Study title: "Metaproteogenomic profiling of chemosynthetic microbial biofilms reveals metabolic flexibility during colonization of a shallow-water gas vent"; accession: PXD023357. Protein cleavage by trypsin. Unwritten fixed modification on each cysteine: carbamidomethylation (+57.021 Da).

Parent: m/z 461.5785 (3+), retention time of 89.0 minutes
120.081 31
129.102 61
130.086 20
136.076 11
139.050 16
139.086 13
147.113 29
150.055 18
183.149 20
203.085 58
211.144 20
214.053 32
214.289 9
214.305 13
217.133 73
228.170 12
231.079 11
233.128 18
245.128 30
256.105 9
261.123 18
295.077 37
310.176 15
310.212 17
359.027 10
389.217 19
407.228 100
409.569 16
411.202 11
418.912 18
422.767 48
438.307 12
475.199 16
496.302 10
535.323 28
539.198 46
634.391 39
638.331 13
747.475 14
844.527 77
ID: M[Oxidation]M[Oxidation]PFPIVKPYK
Match confidence: near certain
Modifications: oxidation on M1 and oxidation on M2 | Chemical formula: C66H103N13O15S2 | Mass error: -0.1 ppm | Bond coverage: 9 of 10 | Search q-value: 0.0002 | Neutral mass: 1381.714 Da
Fragment ions:
y3 407.23
y7 844.53
int. PF-CO 217.13
y1-H2O 129.10
y7++ 422.77
b4 539.20
y5 634.39
b2 295.08
Imm-F 120.08
int. PF 245.13
y1 147.11
y4 535.32
y1-NH3 130.09
int. PI 211.14
int. PI-CO 183.15
y3-H2O 389.22
int. PY-CO 233.13
int. PY 261.12
int. PIV 310.21
b4-CH4SO 475.20
y2 310.18
y6 747.48
int. VK 228.17
int. PIVK 438.31
b2-CH4SO 231.08
Imm-Y 136.08
y8++ 496.30